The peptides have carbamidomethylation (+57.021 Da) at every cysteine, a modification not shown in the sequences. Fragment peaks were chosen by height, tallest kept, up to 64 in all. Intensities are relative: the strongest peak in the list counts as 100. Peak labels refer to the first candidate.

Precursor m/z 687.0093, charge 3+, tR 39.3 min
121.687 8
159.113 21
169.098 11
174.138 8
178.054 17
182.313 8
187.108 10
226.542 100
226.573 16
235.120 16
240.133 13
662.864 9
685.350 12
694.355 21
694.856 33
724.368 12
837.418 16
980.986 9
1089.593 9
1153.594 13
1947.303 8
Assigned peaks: y6 = 724.368, y10 = 1153.594, y12^2 = 694.355, b2 = 187.108, y10-64 = 1089.593, y12-18^2 = 685.350, b2-18 = 169.098, b3-18 = 240.133, a2 = 159.113, y12^2 13C = 694.856
Call: VSAEGLDPHTTQVSTIM[+15.9949]TR, toss-up, 60%
Precursor neutral mass: 2058.006 Da

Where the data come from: In terms of species, the sample is from Fomitopsis pinicola. Cleavage enzyme: trypsin. Acquired on Orbitrap Exploris 480.